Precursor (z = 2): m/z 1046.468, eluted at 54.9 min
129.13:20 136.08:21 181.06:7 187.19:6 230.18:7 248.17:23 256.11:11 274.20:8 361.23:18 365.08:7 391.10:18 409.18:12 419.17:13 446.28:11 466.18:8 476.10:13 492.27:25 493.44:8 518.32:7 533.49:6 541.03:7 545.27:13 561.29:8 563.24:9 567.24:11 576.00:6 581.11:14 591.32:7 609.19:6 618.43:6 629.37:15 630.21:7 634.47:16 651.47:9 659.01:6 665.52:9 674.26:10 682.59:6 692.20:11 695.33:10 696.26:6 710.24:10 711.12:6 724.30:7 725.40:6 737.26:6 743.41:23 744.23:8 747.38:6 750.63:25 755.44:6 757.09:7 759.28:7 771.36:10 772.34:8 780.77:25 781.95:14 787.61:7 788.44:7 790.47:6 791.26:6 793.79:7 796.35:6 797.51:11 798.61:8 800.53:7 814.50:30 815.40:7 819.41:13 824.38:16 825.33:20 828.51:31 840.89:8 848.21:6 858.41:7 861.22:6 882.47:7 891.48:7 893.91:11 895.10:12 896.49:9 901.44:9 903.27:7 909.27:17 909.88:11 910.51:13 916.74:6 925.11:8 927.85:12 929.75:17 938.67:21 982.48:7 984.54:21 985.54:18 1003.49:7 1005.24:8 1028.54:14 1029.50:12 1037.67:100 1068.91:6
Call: ESGYGSEDGPEGIANHMITK
How sure: 0.99
Mods: none
Cleavages seen: 13 of 19
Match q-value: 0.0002
Fragment assignments:
129.13: y1-18
136.08: imm. Y
230.18: y2-18
248.17: y2
256.11: b3-18
274.20: b3
361.23: y3
409.18: a4
419.17: b4-18
466.18: a5
476.10: b5-18
492.27: y4
493.44: y4 isotope
563.24: b6-18
581.11: b6
629.37: y5
630.21: y5 isotope
634.47: y12^2
710.24: b7
743.41: y6
744.23: y6 isotope
796.35: y7-18
814.50: y7
815.40: y7 isotope
825.33: b8
828.51: y16^2
909.88: y17^2
938.67: y18^2
984.54: y9
1037.67: precursor-18^2

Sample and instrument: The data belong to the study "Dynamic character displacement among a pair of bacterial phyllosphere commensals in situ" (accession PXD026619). The study's record names Rhizobium sp. Leaf68 and Sphingomonas sp. Leaf257. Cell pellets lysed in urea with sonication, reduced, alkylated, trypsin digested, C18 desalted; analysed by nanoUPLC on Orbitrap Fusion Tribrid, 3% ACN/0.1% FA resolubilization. Enzyme: trypsin. Acquisition details: instrument Orbitrap Fusion, fragmentation HCD. The fragment scans are low resolution (about ±0.5 m/z).